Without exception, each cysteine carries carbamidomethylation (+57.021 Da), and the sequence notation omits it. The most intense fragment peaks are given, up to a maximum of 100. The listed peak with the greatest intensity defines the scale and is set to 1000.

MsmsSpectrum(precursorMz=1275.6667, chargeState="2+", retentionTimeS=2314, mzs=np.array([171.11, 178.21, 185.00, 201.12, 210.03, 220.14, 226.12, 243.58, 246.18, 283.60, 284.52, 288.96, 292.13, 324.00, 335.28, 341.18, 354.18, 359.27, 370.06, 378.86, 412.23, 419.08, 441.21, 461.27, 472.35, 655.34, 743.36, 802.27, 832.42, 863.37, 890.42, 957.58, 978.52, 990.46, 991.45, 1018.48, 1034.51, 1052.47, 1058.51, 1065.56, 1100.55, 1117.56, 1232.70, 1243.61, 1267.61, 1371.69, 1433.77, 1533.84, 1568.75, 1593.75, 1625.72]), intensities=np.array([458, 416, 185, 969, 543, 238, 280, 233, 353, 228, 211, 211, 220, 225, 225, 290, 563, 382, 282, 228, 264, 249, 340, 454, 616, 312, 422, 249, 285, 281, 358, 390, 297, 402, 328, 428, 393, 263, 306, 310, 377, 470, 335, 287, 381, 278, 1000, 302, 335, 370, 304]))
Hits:
1) [Acetyl]-KVENTEFQVSNFQSGNQVLIVK (confidence 75%)
2) something else (confidence 25%)
Annotated peaks:
171.11,b1
246.18,y2
359.27,y3
472.35,y4
743.36,b6
890.42,b7
957.58,y9
990.46,b17++
1018.48,b8
1117.56,b9
1232.70,y11
1433.77,y13
1593.75,b13

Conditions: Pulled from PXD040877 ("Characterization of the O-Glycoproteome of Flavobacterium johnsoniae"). The sample was taken from Flavobacterium johnsoniae UW101. Conditions of this sample: strain: UW101; extract: SDS-PAGE gel bands, trypsin digest. Proteolytic enzyme: trypsin. The instrument in this experiment was Orbitrap Fusion Lumos.